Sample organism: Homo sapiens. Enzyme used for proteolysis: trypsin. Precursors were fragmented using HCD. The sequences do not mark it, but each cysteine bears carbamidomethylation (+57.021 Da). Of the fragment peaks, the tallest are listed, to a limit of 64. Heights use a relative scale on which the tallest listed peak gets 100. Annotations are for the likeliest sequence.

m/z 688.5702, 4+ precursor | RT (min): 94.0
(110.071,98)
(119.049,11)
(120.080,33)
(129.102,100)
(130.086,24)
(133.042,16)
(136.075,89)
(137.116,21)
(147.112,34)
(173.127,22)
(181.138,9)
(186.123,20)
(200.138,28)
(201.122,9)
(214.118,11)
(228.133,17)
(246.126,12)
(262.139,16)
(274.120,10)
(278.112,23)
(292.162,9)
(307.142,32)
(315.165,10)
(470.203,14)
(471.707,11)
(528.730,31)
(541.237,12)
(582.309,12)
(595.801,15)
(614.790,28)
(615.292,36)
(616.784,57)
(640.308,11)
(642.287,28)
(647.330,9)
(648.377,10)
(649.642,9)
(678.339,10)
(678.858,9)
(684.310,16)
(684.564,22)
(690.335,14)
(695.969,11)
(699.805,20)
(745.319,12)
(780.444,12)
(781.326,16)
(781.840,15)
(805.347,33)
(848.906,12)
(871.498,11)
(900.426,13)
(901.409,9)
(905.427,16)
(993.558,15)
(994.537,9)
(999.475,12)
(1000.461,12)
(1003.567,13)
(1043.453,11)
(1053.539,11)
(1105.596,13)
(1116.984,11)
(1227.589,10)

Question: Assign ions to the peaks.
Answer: 110.071 = Imm-H | 120.080 = Imm-F | 129.102 = y(1)-H2O+ | 130.086 = y(1)-NH3+ | 133.042 = Imm-C(cam) | 136.075 = Imm-Y | 147.112 = y(1)+ | 200.138 = int. NL-CO | 228.133 = int. NL | 278.112 = int. YN | 292.162 = b(2)+ | 307.142 = y(2)+ | 470.203 = y(3)+ | 471.707 = y(7)++ | 528.730 = y(9)++ | 541.237 = y(4)+ | 595.801 = b(10)++ | 642.287 = y(5)+ | 649.642 = b(18)+++ | 684.310 = precursor-NH3++++ | 684.564 = precursor-NH3++++ M+1 | 695.969 = y(19)+++ | 699.805 = y(13)++ | 805.347 = y(6)+ | 905.427 = b(17)++ | 1043.453 = y(19)++ | 1053.539 = b(9)+ | 1116.984 = y(20)++

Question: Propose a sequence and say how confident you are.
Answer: KYNLFSVSNHYGGLDGGHYTAYCK
ID confidence: 99%

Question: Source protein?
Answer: Ubiquitin carboxyl-terminal hydrolase 8 (USP8, P40818), residues 1050 to 1073.